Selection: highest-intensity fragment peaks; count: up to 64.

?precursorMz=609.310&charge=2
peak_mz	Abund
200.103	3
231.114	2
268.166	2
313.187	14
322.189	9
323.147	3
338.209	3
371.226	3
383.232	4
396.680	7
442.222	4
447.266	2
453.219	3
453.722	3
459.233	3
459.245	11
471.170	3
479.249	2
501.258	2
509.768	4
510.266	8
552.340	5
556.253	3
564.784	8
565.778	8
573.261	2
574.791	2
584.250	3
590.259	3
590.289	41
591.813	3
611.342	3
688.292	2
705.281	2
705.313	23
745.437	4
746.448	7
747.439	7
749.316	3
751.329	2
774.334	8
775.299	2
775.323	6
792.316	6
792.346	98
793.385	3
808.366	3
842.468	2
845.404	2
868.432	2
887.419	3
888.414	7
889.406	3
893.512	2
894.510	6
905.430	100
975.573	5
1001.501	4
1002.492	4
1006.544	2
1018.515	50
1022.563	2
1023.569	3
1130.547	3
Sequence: AQILSDMHFR [near certain, 99%]
Molecular formula: C53H84N16O15S | Calculated mass: 1216.6023 Da | Matched intensity: 72% | Bonds covered: 7 of 9 | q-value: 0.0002 | Measured neutral mass: 1216.605 Da | Order not shown by the fragments: A1-Q2, F9-R10
What each peak is: 322.189: y2 +FR, 459.245: y3 +H, 590.289: y4 +M, 705.313: y5 +D, 792.346: y6 +S, 396.680: y6^2+, 905.430: y7 +L, 453.219: y7^2+, 1018.515: y8 +I, 200.103: b2 +AQ, 313.187: b3 +I, 442.222: y3-NH3, 573.261: y4-NH3, 688.292: y5-NH3, 774.334: y6-H2O, 775.323: y6-NH3, 887.419: y7-H2O, 564.784: y9-H2O^2+, 471.170: int SDMH, 453.722: y7^2+ 13C

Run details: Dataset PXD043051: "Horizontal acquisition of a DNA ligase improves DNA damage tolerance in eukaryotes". Sample from Adineta vaga. Recorded for this sample: material: whole animal soluble protein extract. The protein sample was treated with trypsin for digestion. For these measurements the instrument was timsTOF Pro.